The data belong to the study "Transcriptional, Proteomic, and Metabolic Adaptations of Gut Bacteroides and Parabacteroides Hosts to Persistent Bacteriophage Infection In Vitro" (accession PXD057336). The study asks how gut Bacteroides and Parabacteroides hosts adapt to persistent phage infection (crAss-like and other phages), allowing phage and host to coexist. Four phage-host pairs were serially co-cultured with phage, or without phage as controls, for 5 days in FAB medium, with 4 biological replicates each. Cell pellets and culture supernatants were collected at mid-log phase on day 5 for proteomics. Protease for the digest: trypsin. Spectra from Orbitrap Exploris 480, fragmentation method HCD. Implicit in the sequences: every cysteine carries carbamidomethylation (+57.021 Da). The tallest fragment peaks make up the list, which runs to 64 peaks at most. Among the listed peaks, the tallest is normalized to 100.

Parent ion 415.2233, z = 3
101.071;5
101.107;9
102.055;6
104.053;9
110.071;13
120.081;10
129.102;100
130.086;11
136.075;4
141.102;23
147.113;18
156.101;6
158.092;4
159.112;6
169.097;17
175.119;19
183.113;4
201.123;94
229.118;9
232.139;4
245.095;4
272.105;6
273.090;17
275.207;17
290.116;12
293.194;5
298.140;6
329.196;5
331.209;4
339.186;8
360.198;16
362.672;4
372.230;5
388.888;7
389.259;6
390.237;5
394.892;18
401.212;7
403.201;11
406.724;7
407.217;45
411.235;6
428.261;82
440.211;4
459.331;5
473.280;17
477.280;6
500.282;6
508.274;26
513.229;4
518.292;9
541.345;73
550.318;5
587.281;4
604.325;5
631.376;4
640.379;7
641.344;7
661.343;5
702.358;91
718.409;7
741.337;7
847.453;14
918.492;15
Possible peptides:
* DIPAETNIDKK (0.99)
Mods: none
Chemical formula: C53H90N14O20
Calculated mass: 1242.6456 Da
Explained intensity: 36%
Bond coverage: 8 of 10
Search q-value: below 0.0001
Precursor neutral mass: 1242.648 Da
Residues the ladder does not order: D1-I2, T6-N7
Assignments:
y1: 147.11
y2: 275.21
y3: 390.24
y6: 718.41
y7: 847.45
y8: 918.49
y9²⁺: 508.27
y9³⁺: 339.19
b2: 229.12
b7: 741.34
y1-H2O: 129.10
y1-NH3: 130.09
a2: 201.12
PAE internal: 298.14
PAETN internal: 513.23
K immonium: 101.11
E immonium: 102.06
Probably co-isolated: KLVNQGMIQGR, 3+, precursor 415.24. Ions: y1 175.12, y2 232.14, y3 360.20, y4 473.28, y5 604.33, b6 640.38, y6 661.34